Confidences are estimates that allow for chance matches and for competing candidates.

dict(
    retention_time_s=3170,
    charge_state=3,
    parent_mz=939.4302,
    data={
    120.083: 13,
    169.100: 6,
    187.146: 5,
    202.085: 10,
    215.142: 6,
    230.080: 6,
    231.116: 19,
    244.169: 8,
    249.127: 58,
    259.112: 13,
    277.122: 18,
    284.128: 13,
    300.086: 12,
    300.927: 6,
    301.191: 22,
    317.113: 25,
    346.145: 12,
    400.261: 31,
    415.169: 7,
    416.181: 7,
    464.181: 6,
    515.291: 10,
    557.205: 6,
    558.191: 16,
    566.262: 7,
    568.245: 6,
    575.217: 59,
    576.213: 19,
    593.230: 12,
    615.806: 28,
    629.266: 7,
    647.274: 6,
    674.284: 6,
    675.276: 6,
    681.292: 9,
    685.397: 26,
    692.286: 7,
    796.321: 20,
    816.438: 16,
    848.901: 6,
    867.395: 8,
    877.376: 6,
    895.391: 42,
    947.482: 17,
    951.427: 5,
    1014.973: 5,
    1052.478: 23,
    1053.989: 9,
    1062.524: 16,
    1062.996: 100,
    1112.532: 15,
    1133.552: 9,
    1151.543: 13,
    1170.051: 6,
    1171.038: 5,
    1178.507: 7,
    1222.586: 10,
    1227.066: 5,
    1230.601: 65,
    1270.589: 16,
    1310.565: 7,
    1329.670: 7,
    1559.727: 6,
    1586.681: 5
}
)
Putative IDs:
  EFSNDVPTETHDDVPADMMGLDVGPK 99%
PTMs: none
Elemental formula: C119H182N30O45S2
Theoretical neutral mass: 2815.2317 Da
Intensity explained: 71%
Bonds covered: 17 of 25
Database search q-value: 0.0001
Species: Carnobacterium maltaromaticum
Peaks accounted for: 120.083 F immonium; 169.100 internal-PA; 202.085 internal-SN; 230.080 internal-ND; 244.169 y2; 249.127 a2; 259.112 b2-H2O; 277.122 b2; 284.128 internal-PAD; 301.191 y3; 317.113 internal-SND; 346.145 b3-H2O; 400.261 y4; 415.169 internal-PADM; 416.181 internal-SNDV; 464.181 internal-FSND; 515.291 y5; 566.262 internal-PTETH; 575.217 b5-H2O; 593.230 b5; 615.806 y12 2+; 674.284 b6-H2O; 675.276 b6-NH3; 681.292 internal-PTETHD; 685.397 y7; 816.438 y8; 848.901 y16 2+; 947.482 y9; 1053.989 y20-H2O 2+; 1062.996 y20 2+; 1112.532 y21 2+; 1133.552 y11; 1170.051 y22 2+; 1227.066 y23 2+; 1230.601 y12; 1270.589 y24 2+; 1329.670 y13; 1559.727 y15; 1586.681 b14

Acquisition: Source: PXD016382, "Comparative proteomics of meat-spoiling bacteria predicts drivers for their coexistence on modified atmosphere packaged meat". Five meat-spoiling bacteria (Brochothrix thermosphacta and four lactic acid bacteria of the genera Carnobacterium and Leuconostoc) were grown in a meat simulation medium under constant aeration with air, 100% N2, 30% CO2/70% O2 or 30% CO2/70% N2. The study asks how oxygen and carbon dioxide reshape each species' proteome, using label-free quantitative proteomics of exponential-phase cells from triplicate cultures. Sample conditions: material: bacterial cells; medium: meat simulation medium; time: exponential growth phase. The enzyme used for digestion was trypsin. These are HCD spectra acquired on Q Exactive HF-X.